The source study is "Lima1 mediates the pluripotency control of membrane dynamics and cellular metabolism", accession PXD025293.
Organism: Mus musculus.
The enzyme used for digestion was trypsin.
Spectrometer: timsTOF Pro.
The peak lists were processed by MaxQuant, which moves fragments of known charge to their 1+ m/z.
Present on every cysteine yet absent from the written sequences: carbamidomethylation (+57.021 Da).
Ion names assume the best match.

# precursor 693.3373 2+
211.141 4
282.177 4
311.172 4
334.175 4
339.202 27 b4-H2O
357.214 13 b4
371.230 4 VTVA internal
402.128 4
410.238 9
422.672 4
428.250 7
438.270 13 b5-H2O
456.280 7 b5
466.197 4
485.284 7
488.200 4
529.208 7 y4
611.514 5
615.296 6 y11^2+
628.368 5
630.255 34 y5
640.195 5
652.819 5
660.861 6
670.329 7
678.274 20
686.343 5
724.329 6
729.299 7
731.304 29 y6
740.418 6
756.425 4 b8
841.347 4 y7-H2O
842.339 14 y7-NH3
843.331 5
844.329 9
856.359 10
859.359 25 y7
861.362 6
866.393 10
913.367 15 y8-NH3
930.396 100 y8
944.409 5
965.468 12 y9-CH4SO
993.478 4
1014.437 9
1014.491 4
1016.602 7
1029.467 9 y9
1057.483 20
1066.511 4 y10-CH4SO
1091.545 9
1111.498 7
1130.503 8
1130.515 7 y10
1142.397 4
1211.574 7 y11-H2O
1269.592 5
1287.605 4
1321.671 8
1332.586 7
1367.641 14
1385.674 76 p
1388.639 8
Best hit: VGVTVAQTTM(+15.99)EPH
Probability correct: 99%
Close rivals: none
Formula: C58H96N16O21S; Calculated mass: 1384.6657 Da; Precursor mass error: -4.1 ppm; Explained intensity: 59%; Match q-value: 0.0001; Source protein: Glutamine--tRNA ligase (Qars1, Q8BML9); Position in protein: 539-551; Organism: Mus musculus; Termini: one end was not made by the enzyme